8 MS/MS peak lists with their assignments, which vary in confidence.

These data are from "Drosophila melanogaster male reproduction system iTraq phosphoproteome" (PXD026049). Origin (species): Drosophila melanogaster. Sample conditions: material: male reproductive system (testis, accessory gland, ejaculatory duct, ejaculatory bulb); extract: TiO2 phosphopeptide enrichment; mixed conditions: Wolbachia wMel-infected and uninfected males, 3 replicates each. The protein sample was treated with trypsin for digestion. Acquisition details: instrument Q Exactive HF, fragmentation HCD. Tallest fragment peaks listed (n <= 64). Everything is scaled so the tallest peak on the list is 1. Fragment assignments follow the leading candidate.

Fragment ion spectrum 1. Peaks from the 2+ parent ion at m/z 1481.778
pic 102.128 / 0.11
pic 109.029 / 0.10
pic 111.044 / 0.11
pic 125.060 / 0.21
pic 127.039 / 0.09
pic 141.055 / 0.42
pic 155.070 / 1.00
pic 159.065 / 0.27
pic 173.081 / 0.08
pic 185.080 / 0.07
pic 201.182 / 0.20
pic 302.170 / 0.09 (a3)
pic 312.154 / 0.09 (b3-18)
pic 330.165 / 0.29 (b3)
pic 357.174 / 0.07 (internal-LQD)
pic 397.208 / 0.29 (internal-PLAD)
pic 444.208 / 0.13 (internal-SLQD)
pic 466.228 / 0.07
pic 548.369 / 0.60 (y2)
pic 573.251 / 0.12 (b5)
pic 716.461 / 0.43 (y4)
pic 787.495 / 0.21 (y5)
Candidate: (+42.01)-SSLQDIPLADPEGLSVEGPEVAPAPK(+304.21)
Probability correct: 60%
Other possibilities: none of these (confidence 40%)

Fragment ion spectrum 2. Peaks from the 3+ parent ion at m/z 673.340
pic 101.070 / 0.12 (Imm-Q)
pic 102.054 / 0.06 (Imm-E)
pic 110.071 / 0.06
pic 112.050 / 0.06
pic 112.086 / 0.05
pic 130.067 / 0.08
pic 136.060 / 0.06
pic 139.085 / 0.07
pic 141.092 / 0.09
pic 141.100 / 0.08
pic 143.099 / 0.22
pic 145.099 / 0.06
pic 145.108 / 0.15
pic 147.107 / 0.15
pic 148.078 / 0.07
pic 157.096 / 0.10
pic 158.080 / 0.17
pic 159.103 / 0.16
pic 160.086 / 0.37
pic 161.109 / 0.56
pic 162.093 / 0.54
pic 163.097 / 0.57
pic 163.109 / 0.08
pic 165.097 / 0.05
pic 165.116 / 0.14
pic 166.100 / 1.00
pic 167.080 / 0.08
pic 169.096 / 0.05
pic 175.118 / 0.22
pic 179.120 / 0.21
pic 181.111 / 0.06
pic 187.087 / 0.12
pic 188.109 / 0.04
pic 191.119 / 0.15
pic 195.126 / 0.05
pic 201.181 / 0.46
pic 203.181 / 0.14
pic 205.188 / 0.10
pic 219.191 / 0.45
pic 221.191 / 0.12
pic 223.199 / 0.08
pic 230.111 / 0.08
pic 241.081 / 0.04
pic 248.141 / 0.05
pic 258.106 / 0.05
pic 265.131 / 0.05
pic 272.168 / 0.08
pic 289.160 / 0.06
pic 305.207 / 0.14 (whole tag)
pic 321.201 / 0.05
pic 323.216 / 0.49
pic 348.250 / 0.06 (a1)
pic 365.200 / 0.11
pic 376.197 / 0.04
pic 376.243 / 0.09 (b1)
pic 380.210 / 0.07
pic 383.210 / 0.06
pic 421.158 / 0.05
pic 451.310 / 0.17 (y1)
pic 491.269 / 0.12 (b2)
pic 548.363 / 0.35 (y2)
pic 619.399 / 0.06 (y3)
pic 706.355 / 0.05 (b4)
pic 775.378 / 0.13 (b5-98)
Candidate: (+304.21)-ADSQS(+79.97)PATQEAPK(+304.21)
Probability correct: 85%
Other possibilities: none of these (confidence 15%)
Modified residues: an iTRAQ 8-plex tag on the N-terminus, phosphorylation on S5 and an iTRAQ 8-plex tag on K13; Formula: C68[13C]14H137N22[15N]2O32P; Protein: E3 SUMO-protein ligase RanBP2 (Nup358, A0A0B4K7J2); Residues: 2337-2349; Order not shown by the fragments: S3-Q4, S5-E10

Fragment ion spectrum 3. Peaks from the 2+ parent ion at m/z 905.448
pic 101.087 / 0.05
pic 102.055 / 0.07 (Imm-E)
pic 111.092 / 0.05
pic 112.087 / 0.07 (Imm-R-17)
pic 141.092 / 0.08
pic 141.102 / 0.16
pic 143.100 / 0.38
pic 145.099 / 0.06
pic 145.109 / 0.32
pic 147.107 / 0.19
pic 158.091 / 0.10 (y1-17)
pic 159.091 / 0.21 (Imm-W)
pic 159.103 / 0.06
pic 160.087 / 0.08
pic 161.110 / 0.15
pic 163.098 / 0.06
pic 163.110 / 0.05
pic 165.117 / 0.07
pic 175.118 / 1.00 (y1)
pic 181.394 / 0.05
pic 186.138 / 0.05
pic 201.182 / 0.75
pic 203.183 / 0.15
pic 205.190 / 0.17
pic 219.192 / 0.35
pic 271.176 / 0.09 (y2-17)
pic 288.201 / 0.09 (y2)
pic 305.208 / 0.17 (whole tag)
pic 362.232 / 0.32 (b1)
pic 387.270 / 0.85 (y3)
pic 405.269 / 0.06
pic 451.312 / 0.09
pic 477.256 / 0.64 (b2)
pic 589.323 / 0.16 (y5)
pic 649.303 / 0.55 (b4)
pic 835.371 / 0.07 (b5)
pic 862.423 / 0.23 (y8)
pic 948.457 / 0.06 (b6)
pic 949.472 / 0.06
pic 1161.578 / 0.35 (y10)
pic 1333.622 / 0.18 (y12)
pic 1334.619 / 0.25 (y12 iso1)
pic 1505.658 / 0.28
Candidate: (+304.21)-GDGDWLGSESDVLR
Probability correct: 99%
Modified residues: an iTRAQ 8-plex tag on the N-terminus; Formula: C70[13C]7H120N21[15N]O28; Order not shown by the fragments: G3-D4, G7-E9, S10-D11

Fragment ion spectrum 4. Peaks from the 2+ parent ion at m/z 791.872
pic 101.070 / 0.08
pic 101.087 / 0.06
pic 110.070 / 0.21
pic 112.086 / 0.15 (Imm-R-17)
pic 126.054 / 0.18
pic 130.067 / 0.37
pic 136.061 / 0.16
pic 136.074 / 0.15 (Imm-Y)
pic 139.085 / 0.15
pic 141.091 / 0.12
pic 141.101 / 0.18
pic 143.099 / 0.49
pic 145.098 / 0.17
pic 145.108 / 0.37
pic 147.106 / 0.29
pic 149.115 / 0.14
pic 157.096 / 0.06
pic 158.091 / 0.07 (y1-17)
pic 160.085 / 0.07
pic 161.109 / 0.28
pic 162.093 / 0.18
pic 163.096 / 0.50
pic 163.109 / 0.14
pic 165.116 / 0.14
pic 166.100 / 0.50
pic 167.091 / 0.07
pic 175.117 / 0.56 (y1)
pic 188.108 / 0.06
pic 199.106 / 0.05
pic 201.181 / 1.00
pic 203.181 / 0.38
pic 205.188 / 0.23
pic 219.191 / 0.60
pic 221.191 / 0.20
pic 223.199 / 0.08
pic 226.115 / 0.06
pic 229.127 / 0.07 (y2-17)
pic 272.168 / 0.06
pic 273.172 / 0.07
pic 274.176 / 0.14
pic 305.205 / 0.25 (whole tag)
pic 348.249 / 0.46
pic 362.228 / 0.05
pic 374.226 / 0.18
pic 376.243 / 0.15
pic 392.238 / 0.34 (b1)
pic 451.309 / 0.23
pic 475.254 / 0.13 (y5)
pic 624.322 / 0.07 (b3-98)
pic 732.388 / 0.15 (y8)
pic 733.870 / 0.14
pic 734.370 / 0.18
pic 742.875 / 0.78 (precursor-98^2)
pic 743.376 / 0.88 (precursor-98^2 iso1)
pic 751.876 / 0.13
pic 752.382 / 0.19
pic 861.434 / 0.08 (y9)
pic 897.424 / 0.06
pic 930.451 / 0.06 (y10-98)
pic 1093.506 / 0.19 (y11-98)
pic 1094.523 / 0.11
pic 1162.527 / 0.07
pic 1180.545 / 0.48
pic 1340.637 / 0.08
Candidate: (+304.21)-SYS(+79.97)EGSLASAAR
Probability correct: 99%
Modified residues: an iTRAQ 8-plex tag on the N-terminus and phosphorylation on S3; Formula: C56[13C]7H104N18[15N]O26P; Order not shown by the fragments: Y2-S3, G5-L7, A8-A11

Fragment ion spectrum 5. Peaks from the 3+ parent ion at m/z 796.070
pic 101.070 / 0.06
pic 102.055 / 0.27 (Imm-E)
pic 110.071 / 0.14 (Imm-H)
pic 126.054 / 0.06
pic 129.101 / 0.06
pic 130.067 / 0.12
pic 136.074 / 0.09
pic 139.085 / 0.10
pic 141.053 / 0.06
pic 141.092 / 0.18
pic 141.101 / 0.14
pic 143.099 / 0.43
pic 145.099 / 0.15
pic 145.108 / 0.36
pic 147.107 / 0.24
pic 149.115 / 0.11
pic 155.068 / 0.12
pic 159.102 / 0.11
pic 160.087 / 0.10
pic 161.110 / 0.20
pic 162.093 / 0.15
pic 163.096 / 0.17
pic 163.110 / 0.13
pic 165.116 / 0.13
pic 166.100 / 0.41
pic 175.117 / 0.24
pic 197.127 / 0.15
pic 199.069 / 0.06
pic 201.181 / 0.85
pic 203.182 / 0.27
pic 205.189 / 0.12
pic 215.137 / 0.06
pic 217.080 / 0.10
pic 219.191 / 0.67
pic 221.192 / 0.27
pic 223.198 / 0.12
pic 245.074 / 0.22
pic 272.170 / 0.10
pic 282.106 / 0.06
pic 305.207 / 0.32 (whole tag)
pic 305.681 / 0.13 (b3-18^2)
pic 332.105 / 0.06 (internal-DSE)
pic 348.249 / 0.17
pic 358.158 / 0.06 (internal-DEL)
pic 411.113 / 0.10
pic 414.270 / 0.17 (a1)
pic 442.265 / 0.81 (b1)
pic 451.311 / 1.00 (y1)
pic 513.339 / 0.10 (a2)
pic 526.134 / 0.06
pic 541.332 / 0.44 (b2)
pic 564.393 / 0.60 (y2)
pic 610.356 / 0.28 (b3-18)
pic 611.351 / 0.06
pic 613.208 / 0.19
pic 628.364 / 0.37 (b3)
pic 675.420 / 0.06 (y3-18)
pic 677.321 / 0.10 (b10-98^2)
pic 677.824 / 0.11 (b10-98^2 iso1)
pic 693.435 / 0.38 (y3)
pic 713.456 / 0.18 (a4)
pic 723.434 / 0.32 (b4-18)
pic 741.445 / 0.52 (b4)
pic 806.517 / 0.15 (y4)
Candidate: (+304.21)-HVSLPS(+79.97)DSEDELELK(+304.21)
Probability correct: 70%
Other possibilities: (+304.21)-HVSLPSDS(+79.97)EDELELK(+304.21) (confidence 30%)
The fragments leave the site open.
Protein: IP12509p (Mst27D, Q8IPI4); Residues: 231-245

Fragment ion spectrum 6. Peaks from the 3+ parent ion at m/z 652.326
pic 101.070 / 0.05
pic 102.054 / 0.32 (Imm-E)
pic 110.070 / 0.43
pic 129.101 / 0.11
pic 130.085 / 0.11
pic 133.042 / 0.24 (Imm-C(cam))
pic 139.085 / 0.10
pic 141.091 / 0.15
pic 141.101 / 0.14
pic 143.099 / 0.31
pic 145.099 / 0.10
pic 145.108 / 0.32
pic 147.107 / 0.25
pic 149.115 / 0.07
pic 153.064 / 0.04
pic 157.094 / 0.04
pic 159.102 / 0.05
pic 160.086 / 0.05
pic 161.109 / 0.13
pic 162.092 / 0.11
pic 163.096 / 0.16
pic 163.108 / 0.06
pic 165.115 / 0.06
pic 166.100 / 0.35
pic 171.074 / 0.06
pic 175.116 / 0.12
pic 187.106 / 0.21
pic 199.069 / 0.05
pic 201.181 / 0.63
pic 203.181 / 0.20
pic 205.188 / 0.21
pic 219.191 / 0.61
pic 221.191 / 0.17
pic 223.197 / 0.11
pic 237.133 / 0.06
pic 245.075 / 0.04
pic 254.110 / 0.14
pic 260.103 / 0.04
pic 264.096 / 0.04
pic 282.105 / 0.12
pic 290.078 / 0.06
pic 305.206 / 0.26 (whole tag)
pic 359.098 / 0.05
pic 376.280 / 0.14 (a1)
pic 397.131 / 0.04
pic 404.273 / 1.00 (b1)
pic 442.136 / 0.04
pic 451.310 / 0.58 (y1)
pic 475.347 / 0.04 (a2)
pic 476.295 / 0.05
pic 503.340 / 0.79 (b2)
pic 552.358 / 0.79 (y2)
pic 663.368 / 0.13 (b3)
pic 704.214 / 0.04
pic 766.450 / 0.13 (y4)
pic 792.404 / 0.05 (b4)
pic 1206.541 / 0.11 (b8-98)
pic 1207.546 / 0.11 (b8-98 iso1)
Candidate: (+304.21)-VVC(+57.02)ES(+79.97)TEDVTK(+304.21)
Probability correct: 75%
Other possibilities: (+304.21)-VVC(+57.02)EST(+79.97)EDVTK(+304.21) (confidence 25%)
The fragments leave the site open.
Protein: IP09474p (Dmel\CG14282, Q9VDZ2); Residues: 67-77

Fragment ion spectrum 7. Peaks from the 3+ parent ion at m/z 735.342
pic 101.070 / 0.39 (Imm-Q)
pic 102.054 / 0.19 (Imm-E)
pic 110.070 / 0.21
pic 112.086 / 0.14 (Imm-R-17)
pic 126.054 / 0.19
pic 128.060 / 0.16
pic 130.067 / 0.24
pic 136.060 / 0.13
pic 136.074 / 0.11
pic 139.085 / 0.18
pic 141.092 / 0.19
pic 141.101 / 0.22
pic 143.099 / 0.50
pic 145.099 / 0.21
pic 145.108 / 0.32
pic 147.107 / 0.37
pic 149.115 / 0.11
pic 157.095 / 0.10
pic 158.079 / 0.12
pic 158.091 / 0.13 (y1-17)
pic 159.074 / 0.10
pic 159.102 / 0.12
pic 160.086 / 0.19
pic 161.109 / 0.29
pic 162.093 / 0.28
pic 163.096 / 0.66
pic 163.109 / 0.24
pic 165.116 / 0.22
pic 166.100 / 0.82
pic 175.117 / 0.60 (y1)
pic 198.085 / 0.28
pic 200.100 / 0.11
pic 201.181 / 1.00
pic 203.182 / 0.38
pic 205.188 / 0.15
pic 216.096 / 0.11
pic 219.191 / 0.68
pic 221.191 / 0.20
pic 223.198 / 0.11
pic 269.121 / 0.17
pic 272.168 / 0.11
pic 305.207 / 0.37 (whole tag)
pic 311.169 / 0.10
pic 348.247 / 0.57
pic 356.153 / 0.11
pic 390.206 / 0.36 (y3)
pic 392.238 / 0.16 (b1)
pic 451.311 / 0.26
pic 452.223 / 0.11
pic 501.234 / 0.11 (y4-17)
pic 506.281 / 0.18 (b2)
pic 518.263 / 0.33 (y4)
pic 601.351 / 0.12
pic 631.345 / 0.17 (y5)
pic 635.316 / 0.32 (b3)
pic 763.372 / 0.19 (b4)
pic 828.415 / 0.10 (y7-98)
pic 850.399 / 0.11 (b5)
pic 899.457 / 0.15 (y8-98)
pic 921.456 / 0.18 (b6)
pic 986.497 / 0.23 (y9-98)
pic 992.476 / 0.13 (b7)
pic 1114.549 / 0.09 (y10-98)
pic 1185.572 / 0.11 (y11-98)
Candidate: (+304.21)-SNEQSAAQSAS(+79.97)QIQSQR
Probability correct: 95%
Modified residues: an iTRAQ 8-plex tag on the N-terminus and phosphorylation on S11; Formula: C77[13C]7H143N29[15N]O37P; Protein: Accessory gland protein Acp36DE (Acp36DE, Q9V3R1); Residues: 272-288; Order not shown by the fragments: Q8-Q12, S15-Q16

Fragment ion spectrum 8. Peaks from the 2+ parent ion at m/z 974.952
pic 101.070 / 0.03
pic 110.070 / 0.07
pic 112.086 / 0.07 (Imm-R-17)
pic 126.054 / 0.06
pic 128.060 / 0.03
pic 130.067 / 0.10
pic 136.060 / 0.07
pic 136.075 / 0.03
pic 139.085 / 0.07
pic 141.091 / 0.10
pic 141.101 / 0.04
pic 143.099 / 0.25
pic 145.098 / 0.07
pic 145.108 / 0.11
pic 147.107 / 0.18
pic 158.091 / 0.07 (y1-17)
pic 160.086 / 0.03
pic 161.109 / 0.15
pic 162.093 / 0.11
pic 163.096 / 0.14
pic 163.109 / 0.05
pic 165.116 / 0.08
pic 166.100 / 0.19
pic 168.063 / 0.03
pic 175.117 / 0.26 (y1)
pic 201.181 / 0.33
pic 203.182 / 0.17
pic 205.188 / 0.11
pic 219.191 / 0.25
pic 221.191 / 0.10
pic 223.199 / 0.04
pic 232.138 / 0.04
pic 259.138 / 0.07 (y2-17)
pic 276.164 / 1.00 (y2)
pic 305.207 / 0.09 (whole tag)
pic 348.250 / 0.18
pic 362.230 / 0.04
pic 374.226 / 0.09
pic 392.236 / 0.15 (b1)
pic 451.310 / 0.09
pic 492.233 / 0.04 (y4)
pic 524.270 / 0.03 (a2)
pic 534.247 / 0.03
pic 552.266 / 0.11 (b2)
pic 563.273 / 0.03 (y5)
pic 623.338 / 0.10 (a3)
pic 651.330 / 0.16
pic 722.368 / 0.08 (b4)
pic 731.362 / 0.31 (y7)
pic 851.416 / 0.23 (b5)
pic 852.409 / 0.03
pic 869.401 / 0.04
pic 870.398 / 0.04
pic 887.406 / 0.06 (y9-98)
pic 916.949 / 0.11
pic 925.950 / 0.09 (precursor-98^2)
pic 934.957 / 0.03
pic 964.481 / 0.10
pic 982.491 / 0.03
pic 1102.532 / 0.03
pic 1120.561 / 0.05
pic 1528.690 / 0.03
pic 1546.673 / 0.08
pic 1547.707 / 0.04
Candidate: (+304.21)-SC(+57.02)VAEISS(+79.97)PAATDTR
Probability correct: 85%
Other possibilities: (+304.21)-SC(+57.02)VAEIS(+79.97)SPAATDTR (confidence 10%)
The fragments leave the site open.
Modified residues: an iTRAQ 8-plex tag on the N-terminus, carbamidomethylation on C2 and phosphorylation on S8; Formula: C69[13C]7H130N22[15N]O32PS; Protein: Microcephalin, isoform D (MCPH1, E1JH39); Residues: 444-458; Order not shown by the fragments: V3-A4, I6-S8, P9-A10, T12-D13